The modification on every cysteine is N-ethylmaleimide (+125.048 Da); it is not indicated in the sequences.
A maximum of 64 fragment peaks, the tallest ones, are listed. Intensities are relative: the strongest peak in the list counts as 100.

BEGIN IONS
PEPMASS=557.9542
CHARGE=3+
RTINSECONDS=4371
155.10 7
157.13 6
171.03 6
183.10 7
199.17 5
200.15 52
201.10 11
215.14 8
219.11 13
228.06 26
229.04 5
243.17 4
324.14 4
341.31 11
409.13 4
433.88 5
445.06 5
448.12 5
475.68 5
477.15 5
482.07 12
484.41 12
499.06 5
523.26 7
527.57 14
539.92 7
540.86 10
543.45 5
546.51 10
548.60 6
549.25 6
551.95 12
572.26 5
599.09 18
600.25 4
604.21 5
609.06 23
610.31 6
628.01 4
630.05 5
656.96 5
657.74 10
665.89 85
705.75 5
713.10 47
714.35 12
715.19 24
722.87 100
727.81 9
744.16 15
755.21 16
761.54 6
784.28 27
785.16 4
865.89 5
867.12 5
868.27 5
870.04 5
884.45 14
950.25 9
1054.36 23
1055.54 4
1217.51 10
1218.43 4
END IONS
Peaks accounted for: 200.15 a2, 228.06 b2, 324.14 b3-NH3, 341.31 b3, 527.57 y9²⁺, 551.95 parent-H2O³⁺, 599.09 y4, 609.06 y10²⁺, 657.74 y11-NH3²⁺ or y11-H2O²⁺, 665.89 y11²⁺, 722.87 y12²⁺, 755.21 y6, 884.45 y7, 1054.36 y9, 1217.51 y10, 1218.43 y10 iso1
Assignment: NLLNYGIEGVHWEK (99%)
Mods: none
Formula: C77H114N20O22
Bonds covered: 7 of 13
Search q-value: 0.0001
Order not fixed by the main ion series: N1-L2, G6-I7, G9-V10, H11-K14

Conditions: Digestion protease: trypsin. The measurements used Orbitrap Fusion Lumos as the mass spectrometer and HCD for fragmentation. Low-resolution MS/MS; allow 0.5 m/z on fragment masses.